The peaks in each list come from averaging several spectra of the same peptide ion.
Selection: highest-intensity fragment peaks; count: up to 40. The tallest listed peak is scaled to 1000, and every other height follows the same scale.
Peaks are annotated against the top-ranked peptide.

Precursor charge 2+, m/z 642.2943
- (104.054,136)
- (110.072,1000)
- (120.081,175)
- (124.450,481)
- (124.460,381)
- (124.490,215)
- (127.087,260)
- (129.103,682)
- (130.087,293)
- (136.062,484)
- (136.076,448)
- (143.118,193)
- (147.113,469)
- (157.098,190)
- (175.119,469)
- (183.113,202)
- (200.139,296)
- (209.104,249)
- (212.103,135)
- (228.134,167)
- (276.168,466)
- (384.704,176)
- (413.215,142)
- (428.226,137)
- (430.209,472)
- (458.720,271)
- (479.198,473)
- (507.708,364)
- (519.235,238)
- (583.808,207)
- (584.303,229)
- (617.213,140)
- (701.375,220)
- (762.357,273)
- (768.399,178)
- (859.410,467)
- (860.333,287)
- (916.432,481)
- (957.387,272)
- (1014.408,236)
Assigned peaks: [(129.103, "a2"), (157.098, "b2"), (175.119, "y1"), (212.103, "int GPG"), (228.134, "int GIG"), (276.168, "y2"), (430.209, "y8-H3PO4++"), (458.720, "y9-H3PO4++"), (479.198, "y8++"), (507.708, "y9++"), (519.235, "y4-H3PO4"), (617.213, "y4"), (762.357, "y7-H3PO4"), (859.410, "y8-H3PO4"), (860.333, "y7"), (916.432, "y9-H3PO4"), (957.387, "y8"), (1014.408, "y9")]
Sequence: VGIGPGSVC[Carbamidomethyl]T[Phospho]TR
Confidence in the match: more likely than not, 75%
Other contenders: VGIGPGSVC[Carbamidomethyl]TT[Phospho]R (less likely, 20%)
Too few site-determining ions to place the modification firmly.
Protein's organism: Escherichia coli

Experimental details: Taxon: Escherichia coli. Peptide fragmentation: HCD.